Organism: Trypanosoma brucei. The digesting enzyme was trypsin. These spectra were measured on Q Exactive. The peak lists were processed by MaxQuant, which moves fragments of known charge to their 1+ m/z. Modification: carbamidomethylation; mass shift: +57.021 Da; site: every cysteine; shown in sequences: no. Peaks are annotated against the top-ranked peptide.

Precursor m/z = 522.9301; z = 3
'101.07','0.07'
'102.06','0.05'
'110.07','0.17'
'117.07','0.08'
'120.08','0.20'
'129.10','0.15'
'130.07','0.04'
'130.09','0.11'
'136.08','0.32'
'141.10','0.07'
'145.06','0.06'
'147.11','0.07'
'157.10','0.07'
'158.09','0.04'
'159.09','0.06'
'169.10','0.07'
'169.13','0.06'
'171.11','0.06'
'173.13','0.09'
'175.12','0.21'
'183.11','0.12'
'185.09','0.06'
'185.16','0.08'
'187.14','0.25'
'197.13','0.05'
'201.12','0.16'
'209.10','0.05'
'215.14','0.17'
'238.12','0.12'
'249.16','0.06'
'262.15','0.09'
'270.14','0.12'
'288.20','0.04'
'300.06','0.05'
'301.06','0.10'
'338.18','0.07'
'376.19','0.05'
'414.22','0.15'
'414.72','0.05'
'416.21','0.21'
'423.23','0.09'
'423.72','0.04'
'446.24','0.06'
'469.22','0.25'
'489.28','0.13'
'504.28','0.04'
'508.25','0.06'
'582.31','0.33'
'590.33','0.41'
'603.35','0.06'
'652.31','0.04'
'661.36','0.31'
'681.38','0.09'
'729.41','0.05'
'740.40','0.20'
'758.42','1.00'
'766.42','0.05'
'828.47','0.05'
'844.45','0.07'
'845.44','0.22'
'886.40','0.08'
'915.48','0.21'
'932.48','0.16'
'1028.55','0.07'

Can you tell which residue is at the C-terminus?
R, arginine.

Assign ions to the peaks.
y1 +R = 175.12, y2 +Y = 338.18, y3 +M = 469.22, y4 +L = 582.31, y5 +V = 681.38, y6 +Y = 844.45, y7 +A = 915.48, y8 +I = 1028.55, b2 +GS = 145.06, b7 = 652.31, b9 +AY = 886.40, y1-NH3 = 158.09, a2 = 117.07, imm E = 102.06, imm H = 110.07, imm Y = 136.08

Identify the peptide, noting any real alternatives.
GSGEAHIAYVLMYR (confidence 99%)

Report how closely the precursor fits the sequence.
Referenced to the computed m/z of 522.9293, the error is +1.5 ppm.

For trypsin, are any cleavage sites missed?
No site was missed.